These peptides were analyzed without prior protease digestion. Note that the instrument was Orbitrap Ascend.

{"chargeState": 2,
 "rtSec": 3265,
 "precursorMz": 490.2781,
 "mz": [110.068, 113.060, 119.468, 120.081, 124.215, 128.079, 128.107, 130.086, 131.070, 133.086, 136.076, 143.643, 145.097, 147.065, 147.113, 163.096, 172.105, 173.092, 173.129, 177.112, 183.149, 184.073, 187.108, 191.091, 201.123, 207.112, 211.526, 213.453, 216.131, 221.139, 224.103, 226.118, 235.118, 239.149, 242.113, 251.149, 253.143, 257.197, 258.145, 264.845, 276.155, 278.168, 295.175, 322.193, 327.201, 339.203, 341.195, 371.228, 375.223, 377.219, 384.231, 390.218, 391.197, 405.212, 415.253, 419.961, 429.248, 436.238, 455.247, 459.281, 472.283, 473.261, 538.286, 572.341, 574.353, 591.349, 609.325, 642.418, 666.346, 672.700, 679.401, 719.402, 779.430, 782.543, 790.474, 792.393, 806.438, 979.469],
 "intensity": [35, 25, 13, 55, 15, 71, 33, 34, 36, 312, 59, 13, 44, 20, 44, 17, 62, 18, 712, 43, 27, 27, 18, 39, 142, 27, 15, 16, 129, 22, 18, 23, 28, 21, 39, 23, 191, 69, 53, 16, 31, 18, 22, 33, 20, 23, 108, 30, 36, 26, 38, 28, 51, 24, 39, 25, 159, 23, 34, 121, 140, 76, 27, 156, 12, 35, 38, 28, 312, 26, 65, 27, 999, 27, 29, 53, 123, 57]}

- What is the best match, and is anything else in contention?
  * TVLGAYVEK (confidence 99%)

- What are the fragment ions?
  * 779.430 = y7+
* 173.129 = a2+
* 666.346 = y6+
* 201.123 = b2+
* 136.076 = Y immonium
* 258.145 = y2-H2O+
* 391.197 = internal-GAYV
* 147.113 = y1+
* 609.325 = y5+
* 375.223 = y3+
* 130.086 = y1-NH3+
* 276.155 = y2+
* 371.228 = b4+
* 390.218 = y7++
* 538.286 = y4+
* 405.212 = internal-LGAY

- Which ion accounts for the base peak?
  m/z 779.430 is identified as y7+, representing the last 7 residues (LGAYVEK), charge 1+.

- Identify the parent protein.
  Unconventional myosin-IXa (MYO9A, B2RTY4), residues 309 to 317.

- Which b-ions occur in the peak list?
  b2 and b4.

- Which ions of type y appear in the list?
  y1, y2, y3, y4, y5, y6 and y7.